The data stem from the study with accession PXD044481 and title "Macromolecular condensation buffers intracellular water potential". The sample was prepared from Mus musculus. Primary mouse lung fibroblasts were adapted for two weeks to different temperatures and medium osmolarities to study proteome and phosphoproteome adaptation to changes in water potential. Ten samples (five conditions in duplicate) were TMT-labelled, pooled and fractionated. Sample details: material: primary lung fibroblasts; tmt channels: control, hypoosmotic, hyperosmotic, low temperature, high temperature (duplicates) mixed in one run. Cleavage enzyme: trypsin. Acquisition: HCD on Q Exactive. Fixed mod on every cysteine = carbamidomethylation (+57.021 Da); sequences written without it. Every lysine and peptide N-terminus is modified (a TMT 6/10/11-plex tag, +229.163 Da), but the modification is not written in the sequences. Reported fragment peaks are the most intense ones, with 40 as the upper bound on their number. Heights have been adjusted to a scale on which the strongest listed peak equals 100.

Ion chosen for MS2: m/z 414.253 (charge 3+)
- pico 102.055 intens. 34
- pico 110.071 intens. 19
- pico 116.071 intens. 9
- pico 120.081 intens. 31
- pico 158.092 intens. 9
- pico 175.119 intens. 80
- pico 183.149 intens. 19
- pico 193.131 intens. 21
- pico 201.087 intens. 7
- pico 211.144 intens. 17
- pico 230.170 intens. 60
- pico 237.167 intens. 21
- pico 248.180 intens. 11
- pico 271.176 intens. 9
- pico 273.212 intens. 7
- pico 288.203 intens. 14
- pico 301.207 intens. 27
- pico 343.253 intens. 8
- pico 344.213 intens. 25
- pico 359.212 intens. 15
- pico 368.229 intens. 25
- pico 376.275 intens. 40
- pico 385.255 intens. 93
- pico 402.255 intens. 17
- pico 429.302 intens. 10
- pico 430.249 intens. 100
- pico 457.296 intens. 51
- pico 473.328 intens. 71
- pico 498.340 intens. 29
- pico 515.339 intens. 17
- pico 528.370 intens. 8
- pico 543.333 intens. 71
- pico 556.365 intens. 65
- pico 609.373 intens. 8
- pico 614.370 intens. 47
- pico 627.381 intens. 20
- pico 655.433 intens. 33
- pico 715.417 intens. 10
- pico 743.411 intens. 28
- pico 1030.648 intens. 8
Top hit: AELAELPLR
Estimated probability: 0.99
Theoretical neutral mass: 1239.7390 Da | Explained intensity: 65% | Backbone bonds with an ion: 8 of 8 | Protein match: Vacuolar protein sorting-associated protein 35 (Vps35, Q9EQH3) | Protein positions: 574-582 | Species: Mus musculus | Observed mass: 1239.737 Da
Explained peaks: 102.055 is imm E, 158.092 is y1-17, 175.119 is y1, 183.149 is int. LP-28, 193.131 is y3(2+), 201.087 is int. AE, 211.144 is int. LP, 230.170 is whole tag, 271.176 is y2-17, 273.212 is a1, 288.203 is y2, 301.207 is b1, 368.229 is y3-17, 385.255 is y3, 402.255 is a2, 430.249 is b2, 498.340 is y4, 515.339 is a3, 543.333 is b3, 609.373 is y5-18, 614.370 is b4, 627.381 is y5, 715.417 is a5, 743.411 is b5